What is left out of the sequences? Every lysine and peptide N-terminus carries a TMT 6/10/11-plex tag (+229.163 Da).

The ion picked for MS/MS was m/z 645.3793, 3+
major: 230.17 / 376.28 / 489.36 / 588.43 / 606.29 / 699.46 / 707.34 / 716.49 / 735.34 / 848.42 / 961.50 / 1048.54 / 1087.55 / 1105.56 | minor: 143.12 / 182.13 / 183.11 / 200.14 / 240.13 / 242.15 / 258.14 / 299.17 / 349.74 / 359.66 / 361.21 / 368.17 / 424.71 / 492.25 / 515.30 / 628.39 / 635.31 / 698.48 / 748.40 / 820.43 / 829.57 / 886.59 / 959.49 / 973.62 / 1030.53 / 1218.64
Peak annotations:
376.28 y1+ +K
489.36 y2+ +I
588.43 y3+ +V
716.49 y4+ +Q
829.57 y5+ +I
886.59 y6+ +G
973.62 y7+ +S
361.21 b1+ +M
492.25 b2+ +M
606.29 b3+ +N
735.34 b4+ +E
848.42 b5+ +I
961.50 b6+ +I
1048.54 b7+ +S
1105.56 b8+ +G
1218.64 b9+ +I
698.48 y4-H2O+
699.46 y4-NH3+
1030.53 b7-H2O+
1087.55 b8-H2O+
707.34 a4+
820.43 a5+
240.13 ISG-H2O internal
242.15 IQ internal
258.14 ISG internal
299.17 GIQ internal
230.17 cleaved tag
Peptide call: MMNEIISGIQVIK
Confidence in the match: secure
Calculated monoisotopic mass: 1933.1146 Da
Error: +0.7 ppm

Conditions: Species of origin: Drosophila melanogaster. Conditions of this sample: run type: fraction series; strain: w1118; material: thorax (skeletal muscle), male; mixed conditions: age 1 week and 8 weeks; fraction: 12. Enzyme used for proteolysis: trypsin. Spectra were recorded on Orbitrap Fusion using HCD fragmentation.